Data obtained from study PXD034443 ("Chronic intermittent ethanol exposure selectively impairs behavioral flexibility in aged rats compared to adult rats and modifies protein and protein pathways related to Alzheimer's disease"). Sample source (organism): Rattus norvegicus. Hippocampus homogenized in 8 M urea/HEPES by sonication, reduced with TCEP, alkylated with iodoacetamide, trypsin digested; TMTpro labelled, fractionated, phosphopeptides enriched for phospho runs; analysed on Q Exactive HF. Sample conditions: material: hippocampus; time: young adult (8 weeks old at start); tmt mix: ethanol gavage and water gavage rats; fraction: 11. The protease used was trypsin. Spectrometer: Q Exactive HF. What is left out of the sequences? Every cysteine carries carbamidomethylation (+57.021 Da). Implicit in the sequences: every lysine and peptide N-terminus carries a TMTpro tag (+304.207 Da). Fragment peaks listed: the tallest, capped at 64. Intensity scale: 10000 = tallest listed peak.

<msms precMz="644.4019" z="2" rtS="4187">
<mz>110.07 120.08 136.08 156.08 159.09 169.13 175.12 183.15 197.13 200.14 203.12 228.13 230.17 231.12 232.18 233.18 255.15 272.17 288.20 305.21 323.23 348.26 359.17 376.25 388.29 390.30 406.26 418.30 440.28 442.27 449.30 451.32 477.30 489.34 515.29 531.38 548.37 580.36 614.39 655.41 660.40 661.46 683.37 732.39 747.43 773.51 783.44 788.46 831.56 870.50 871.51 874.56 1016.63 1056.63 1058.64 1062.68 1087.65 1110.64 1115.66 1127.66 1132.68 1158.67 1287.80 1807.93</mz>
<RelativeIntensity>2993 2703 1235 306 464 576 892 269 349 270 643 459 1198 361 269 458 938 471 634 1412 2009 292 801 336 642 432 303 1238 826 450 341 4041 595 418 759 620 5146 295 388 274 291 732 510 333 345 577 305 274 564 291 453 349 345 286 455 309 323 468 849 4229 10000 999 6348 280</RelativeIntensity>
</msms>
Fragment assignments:
| m/z | ion |
|---|---|
| 175.12 | y1 |
| 272.17 | y2 |
| 515.29 | y5 |
| 870.50 | y8 |
| 418.30 | b1 |
| 531.38 | b2 |
| 773.51 | b4 |
| 874.56 | b5 |
| 1016.63 | b7 |
| 255.15 | y2-NH3 |
| 390.30 | a1 |
| 1287.80 | prec |
| 305.21 | intact tag |
ID: LLLETAAPR
P(correct): 90%
Lower-ranked matches: none
PTMs: only the fixed ones | Formula: C52[13C]7H103N13[15N]2O16 | Monoisotopic mass: 1286.7883 Da | Error: +0.8 ppm | Share of listed intensity explained: 22% | Bonds covered: 6 of 8 | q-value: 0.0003 | Protein: Axin-1 (Axin1, O70239) | Location: 271-279 | Species: Rattus norvegicus | Neutral mass: 1286.789 Da | Order taken from the database: L3-E4